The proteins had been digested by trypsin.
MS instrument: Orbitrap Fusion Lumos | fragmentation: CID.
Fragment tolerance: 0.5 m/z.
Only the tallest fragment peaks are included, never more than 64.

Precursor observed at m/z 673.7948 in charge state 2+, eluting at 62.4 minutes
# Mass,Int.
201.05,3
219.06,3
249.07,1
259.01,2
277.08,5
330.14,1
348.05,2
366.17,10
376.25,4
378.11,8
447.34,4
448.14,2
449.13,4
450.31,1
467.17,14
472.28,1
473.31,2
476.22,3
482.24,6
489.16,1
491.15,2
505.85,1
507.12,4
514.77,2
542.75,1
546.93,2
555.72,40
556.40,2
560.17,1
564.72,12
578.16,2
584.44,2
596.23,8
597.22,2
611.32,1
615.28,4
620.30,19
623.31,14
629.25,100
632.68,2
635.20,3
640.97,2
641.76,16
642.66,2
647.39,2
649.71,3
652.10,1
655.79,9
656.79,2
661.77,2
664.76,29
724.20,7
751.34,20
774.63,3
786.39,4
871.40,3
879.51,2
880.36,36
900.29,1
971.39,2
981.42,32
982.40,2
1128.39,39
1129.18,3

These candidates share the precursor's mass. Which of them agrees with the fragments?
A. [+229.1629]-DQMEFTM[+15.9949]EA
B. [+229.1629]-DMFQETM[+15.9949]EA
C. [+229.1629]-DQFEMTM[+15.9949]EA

Answer: B
Matched ions (b and y): 7 for A, 12 for B and 8 for C.

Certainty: almost certain
Matched peaks: 1128.39 b7, 880.36 b5, 981.42 b6, 664.76 precursor-18(2+), 751.34 b4, 467.17 y4, 623.31 b3, 366.17 y3, 596.23 y5, 724.20 y6, 449.13 y4-18, 201.05 y2-18, 219.06 y2, 476.22 b2, 871.40 y7, 578.16 y5-18, 597.22 y5+i, 982.40 b6+i